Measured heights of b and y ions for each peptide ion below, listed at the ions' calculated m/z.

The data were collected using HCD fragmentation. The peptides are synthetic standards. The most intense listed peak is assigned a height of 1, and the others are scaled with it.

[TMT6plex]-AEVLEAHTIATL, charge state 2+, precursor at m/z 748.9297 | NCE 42
    132.102 / 0.01 = y1
    233.150 / 0.04 = y2
    301.207 / 0.09 = b1
    430.250 / 0.30 = b2
    490.274 / 0.23 = b7++
    529.318 / 0.49 = b3
    540.798 / 0.24 = b8++
    597.340 / 0.01 = b9++
    632.859 / 0.01 = b10++
    642.402 / 0.42 = b4
    771.445 / 1.00 = b5
    842.482 / 0.97 = b6
    979.541 / 0.01 = b7

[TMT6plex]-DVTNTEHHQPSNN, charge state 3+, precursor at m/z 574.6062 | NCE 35
    133.061 / 0.33 = y1
    247.104 / 0.10 = y2
    334.136 / 0.02 = y3
    345.197 / 0.09 = b1
    431.188 / 0.13 = y4
    444.266 / 0.14 = b2
    513.756 / 0.25 = b7++
    532.231 / 0.03 = y9++
    545.313 / 0.09 = b3
    582.286 / 0.49 = b8++
    646.315 / 1.00 = b9++
    659.356 / 0.13 = b4
    694.841 / 0.04 = b10++
    738.357 / 0.05 = b11++
    760.404 / 0.09 = b5
    795.379 / 0.09 = b12++
    833.365 / 0.03 = y7
    889.446 / 0.26 = b6
    1026.505 / 0.23 = b7
    1163.564 / 0.02 = b8

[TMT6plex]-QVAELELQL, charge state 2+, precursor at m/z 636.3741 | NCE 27
    132.102 / 0.02 = y1
    260.160 / 0.20 = y2
    358.229 / 0.01 = b1
    373.245 / 0.06 = y3
    457.297 / 0.03 = b2
    528.334 / 0.08 = b3
    657.377 / 0.33 = b4
    770.461 / 0.27 = b5
    899.504 / 1.00 = b6
    1012.588 / 0.38 = b7
    1140.646 / 0.02 = b8

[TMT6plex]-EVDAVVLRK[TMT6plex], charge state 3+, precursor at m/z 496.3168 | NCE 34
    266.692 / 0.01 = y2++
    323.234 / 0.02 = y3++
    359.213 / 0.07 = b1
    372.768 / 0.02 = y4++
    376.276 / 0.17 = y1
    422.303 / 0.01 = y5++
    457.821 / 1.00 = y6++
    556.337 / 0.07 = b8++
    564.869 / 0.14 = y8++
    573.308 / 0.43 = b3
    644.345 / 0.22 = b4
    743.414 / 0.19 = b5
    842.482 / 0.06 = b6

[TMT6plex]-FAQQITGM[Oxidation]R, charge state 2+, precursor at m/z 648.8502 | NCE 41
    175.119 / 0.61 = y1
    377.239 / 0.56 = b1
    448.276 / 0.61 = b2
    576.334 / 0.85 = b3
    704.393 / 1.00 = b4
    817.477 / 0.23 = b5
    918.525 / 0.13 = b6
    975.546 / 0.10 = b7

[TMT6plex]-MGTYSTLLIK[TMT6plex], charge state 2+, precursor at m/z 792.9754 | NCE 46
    361.211 / 0.65 = b1
    376.276 / 1.00 = y1
    418.232 / 0.56 = b2
    489.360 / 0.45 = y2
    519.280 / 0.76 = b3
    602.444 / 0.24 = y3
    682.343 / 0.44 = b4
    715.528 / 0.07 = y4
    769.375 / 0.54 = b5
    816.576 / 0.04 = y5
    870.423 / 0.50 = b6
    903.608 / 0.03 = y6
    983.507 / 0.20 = b7
    1096.591 / 0.06 = b8

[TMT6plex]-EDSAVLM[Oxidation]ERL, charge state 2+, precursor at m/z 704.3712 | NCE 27
    288.203 / 0.34 = y2
    359.213 / 0.26 = b1
    417.246 / 0.07 = y3
    474.240 / 1.00 = b2
    561.272 / 0.09 = b3
    564.281 / 0.03 = y4
    632.309 / 0.14 = b4
    638.824 / 0.41 = b9++
    731.377 / 0.40 = b5
    776.433 / 0.03 = y6
    844.461 / 0.19 = b6
    934.503 / 0.37 = y8
    991.497 / 0.07 = b7
    1049.530 / 0.07 = y9
    1120.539 / 0.09 = b8

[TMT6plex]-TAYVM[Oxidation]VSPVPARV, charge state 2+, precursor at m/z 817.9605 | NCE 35
    274.187 / 0.06 = y2
    331.218 / 0.79 = b1
    345.224 / 0.03 = y3
    402.255 / 0.86 = b2
    442.277 / 0.41 = y4
    541.346 / 0.01 = y5
    565.318 / 1.00 = b3
    638.398 / 0.42 = y6
    664.387 / 0.78 = b4
    725.430 / 0.45 = y7
    759.421 / 0.10 = b12++
    811.422 / 0.18 = b5
    824.499 / 0.27 = y8
    910.491 / 0.08 = b6
    971.534 / 0.05 = y9
    997.523 / 0.12 = b7
    1070.603 / 0.08 = y10
    1193.644 / 0.06 = b9
    1233.666 / 0.03 = y11
    1304.703 / 0.03 = y12
    1361.734 / 0.01 = b11

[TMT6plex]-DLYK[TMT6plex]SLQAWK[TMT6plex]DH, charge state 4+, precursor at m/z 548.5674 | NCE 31
    156.077 / 0.39 = y1
    271.104 / 0.20 = y2
    314.684 / 0.05 = y3++
    345.197 / 0.02 = b1
    407.724 / 0.11 = y4++
    443.243 / 0.09 = y5++
    458.281 / 0.05 = b2
    489.805 / 0.09 = b4++
    524.308 / 0.07 = y9+++
    533.321 / 0.27 = b5++
    589.863 / 0.27 = b6++
    616.357 / 0.20 = y11+++
    628.362 / 0.16 = y3
    641.055 / 0.48 = b10+++
    653.892 / 0.32 = b7++
    679.398 / 1.00 = b11+++
    689.411 / 0.39 = b8++
    814.441 / 0.09 = y4
    885.478 / 0.07 = y5
    1013.537 / 0.02 = y6

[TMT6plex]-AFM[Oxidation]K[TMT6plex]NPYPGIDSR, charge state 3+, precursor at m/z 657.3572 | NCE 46
    175.119 / 0.25 = y1
    262.151 / 1.00 = y2
    301.207 / 0.27 = b1
    377.178 / 0.03 = y3
    448.276 / 0.15 = b2
    533.810 / 0.04 = b5++
    547.283 / 0.04 = y5
    644.336 / 0.20 = y6
    688.380 / 0.02 = y10++
    807.400 / 0.03 = y7
    904.452 / 0.13 = y8
    1018.495 / 0.03 = y9

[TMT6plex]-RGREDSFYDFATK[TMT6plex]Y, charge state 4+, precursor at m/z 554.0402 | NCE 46
    182.081 / 0.25 = y1
    193.639 / 0.01 = b1++
    281.826 / 0.37 = b5+++
    300.201 / 0.13 = b3++
    310.837 / 0.09 = b6+++
    359.859 / 0.05 = b7+++
    364.722 / 0.10 = b4++
    422.235 / 0.64 = b5++
    443.293 / 0.02 = b2
    452.556 / 0.36 = b9+++
    465.751 / 0.18 = b6++
    620.817 / 0.19 = b8++
    640.387 / 0.45 = y3
    642.329 / 0.17 = y8++
    678.331 / 1.00 = b9++
    711.424 / 0.13 = y4
    743.359 / 0.05 = y10++
    751.865 / 0.04 = b10++

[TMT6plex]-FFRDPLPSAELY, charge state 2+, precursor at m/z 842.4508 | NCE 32
    182.081 / 0.05 = y1
    295.165 / 0.07 = y2
    377.239 / 0.04 = b1
    503.290 / 0.08 = b6++
    524.307 / 0.01 = b2
    551.816 / 0.04 = b7++
    595.332 / 0.10 = b8++
    630.851 / 0.14 = b9++
    679.330 / 0.13 = y6
    680.408 / 0.02 = b3
    695.372 / 1.00 = b10++
    751.914 / 0.40 = b11++
    795.435 / 0.23 = b4
    889.467 / 0.05 = y8
    892.488 / 0.01 = b5
    1005.572 / 0.17 = b6
    1160.595 / 0.02 = y10
    1189.657 / 0.03 = b8
    1260.694 / 0.04 = b9
    1307.663 / 0.05 = y11
    1389.736 / 0.14 = b10

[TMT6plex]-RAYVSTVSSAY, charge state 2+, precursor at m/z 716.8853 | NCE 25
    182.081 / 0.19 = y1
    253.118 / 0.20 = y2
    340.150 / 0.05 = y3
    386.271 / 0.02 = b1
    403.740 / 0.02 = b5++
    427.182 / 0.06 = y4
    454.264 / 0.09 = b6++
    457.308 / 0.01 = b2
    503.798 / 0.24 = b7++
    526.251 / 0.01 = y5
    547.314 / 0.36 = b8++
    590.830 / 0.70 = b9++
    620.372 / 0.03 = b3
    626.348 / 1.00 = b10++
    719.440 / 0.06 = b4
    806.472 / 0.02 = b5
    907.520 / 0.04 = b6
    1006.588 / 0.10 = b7
    1093.620 / 0.06 = b8
    1180.652 / 0.05 = b9
    1251.689 / 0.03 = b10